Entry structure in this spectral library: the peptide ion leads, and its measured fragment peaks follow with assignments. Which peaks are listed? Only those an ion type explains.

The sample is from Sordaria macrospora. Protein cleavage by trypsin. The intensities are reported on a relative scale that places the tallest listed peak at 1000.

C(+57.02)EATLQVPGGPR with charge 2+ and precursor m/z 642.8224
133.043=140 = a1
145.097=12 = AT-CO internal
173.091=41 = AT internal
175.119=16 = y1
215.139=16 = TL internal
242.148=22 = LQ internal
262.085=341 = a2
272.069=46 = b2-H2O
272.174=15 = y2
290.080=518 = b2
343.106=36 = b3-H2O
343.197=16 = TLQ internal
361.117=405 = b3
386.215=39 = y4
444.154=213 = b4-H2O
462.165=108 = b4
466.240=102 = y5-NH3
483.267=1000 = y5
547.256=15 = a5
557.239=78 = b5-H2O
575.247=14 = b5
582.335=386 = y6
633.813=52 = prec-H2O^2
685.294=39 = b6-H2O
693.365=61 = y7-NH3
703.308=23 = b6
710.394=687 = y7
784.359=16 = b7-H2O
806.452=12 = y8-NH3
823.477=519 = y8
906.511=22 = y9-H2O
924.528=579 = y9
977.549=64 = y10-H2O
995.564=713 = y10
1124.595=45 = y11
Reliability: confident, 99%

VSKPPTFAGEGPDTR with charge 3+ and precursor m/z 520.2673
127.086=29 = GP-CO internal
129.066=43 = AG internal
155.081=18 = GP internal
159.076=56 = GE-CO internal
159.113=90 = a2
175.118=78 = y1
187.070=90 = GE internal
187.108=73 = b2
198.124=20 = SK-H2O internal
216.135=108 = SK internal
244.092=21 = GEG internal
244.627=52 = y4^2
259.139=18 = y2-NH3
273.138=35 = y5^2
276.167=1000 = y2
278.150=99 = PPT-H2O internal
296.160=76 = PPT internal
391.192=79 = y3
443.229=61 = PPTF internal
488.246=155 = y4
514.262=81 = prec-H2O^3
528.242=28 = y5-NH3
545.267=697 = y5
592.344=69 = b6-H2O
610.358=88 = b6
622.796=148 = y12^2
656.295=27 = y6-H2O
674.310=175 = y6
731.329=746 = y7
757.426=114 = b7
802.366=260 = y8
867.468=80 = b9-H2O
885.477=26 = b9
949.428=42 = y9
1050.477=27 = y10
1147.541=77 = y11
Reliability: confident, 99%

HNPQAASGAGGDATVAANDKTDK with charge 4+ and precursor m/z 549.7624
159.077=19 = AS internal
212.104=40 = NP internal
216.098=38 = ASG internal
226.118=87 = PQ internal
230.077=96 = ND internal
235.081=40 = b2-NH3
239.114=54 = b4^2
252.109=453 = b2
262.141=27 = y2
274.632=55 = b5^2
301.115=85 = AND internal
344.661=27 = b7-H2O^2
363.188=36 = y3
477.221=387 = b4
491.280=47 = y4
523.227=36 = b12-H2O^2
606.303=40 = y5
619.292=150 = b6
681.816=37 = y14^2
720.354=115 = y6
745.341=67 = b8-H2O
763.347=159 = b8
791.389=373 = y7
844.416=41 = y8-H2O
845.399=44 = y8-NH3
862.425=1000 = y8
961.501=300 = y9
1062.536=306 = y10
Reliability: confident, 99%

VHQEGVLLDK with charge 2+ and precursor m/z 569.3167
84.044=81 = imm E-H2O
84.081=363 = imm K-NH3
86.097=426 = imm L/I
88.040=29 = imm D
101.072=87 = imm Q
101.108=21 = imm K
102.056=53 = imm E
110.071=348 = imm H
129.102=608 = y1-H2O
130.086=154 = y1-NH3
147.113=321 = y1
209.140=193 = a2
237.134=1000 = b2
244.128=33 = y2-H2O
262.140=397 = y2
342.204=41 = LLD internal
365.194=144 = b3
375.223=142 = y3
414.199=39 = QEGV internal
488.308=103 = y4
519.782=608 = y9^2
644.394=134 = y6
650.320=172 = b6
763.408=70 = b7
773.440=247 = y7
883.481=68 = y8-H2O
884.469=472 = y8-NH3
901.499=539 = y8
Reliability: confident, 99%